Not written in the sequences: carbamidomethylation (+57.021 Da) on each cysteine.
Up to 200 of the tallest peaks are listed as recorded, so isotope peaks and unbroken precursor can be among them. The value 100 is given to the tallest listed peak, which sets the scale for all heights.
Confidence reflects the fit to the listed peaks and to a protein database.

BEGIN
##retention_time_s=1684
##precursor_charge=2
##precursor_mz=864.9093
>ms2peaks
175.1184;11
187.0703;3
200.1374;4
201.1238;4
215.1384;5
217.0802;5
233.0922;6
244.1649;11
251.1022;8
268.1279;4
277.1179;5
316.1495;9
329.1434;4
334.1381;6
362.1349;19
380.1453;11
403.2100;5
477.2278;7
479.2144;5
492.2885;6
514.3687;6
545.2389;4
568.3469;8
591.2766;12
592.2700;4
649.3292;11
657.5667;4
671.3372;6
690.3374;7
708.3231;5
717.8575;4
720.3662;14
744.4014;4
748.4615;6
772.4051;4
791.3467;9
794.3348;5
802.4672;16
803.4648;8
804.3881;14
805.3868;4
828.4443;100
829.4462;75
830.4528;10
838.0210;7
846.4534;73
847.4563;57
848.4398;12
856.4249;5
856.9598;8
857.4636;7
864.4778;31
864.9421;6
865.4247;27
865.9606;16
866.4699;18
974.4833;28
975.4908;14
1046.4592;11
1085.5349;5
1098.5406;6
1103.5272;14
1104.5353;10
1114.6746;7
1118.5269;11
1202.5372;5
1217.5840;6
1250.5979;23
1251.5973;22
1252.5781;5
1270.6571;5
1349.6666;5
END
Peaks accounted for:
y4: 477.2278
y5 +N: 591.2766
y6 +V: 690.3374
y7 +N: 804.3881
y9 +GI: 974.4833
y10 +E: 1103.5272
y11 +F: 1250.5979
y12 +V: 1349.6666
b2 +YS: 251.1022
b3 +E: 380.1453
b4 +V: 479.2144
b11: 1252.5781
y10-H2O: 1085.5349
b2-H2O: 233.0922
b3-H2O: 362.1349
b7-H2O: 794.3348
internal SEV: 316.1495
internal FEG: 334.1381
y7 isotope: 805.3868
y9 isotope: 975.4908
y10 isotope: 1104.5353
y11 isotope: 1251.5973
Assignment: YSEVFEGINVNSNEK, probability 0.99
PTMs: none
Molecular formula: C75H113N19O28
Theoretical neutral mass: 1727.8002 Da
Error: +2.2 ppm
Bond coverage: 9 of 14
Order not fixed by the main ion series: Y1-S2, G7-I8, S12-K15

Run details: The sample material stems from Nicotiana benthamiana. Recorded for this sample: material: leaf. Digest: trypsin. MS instrument: Q Exactive | fragmentation: HCD.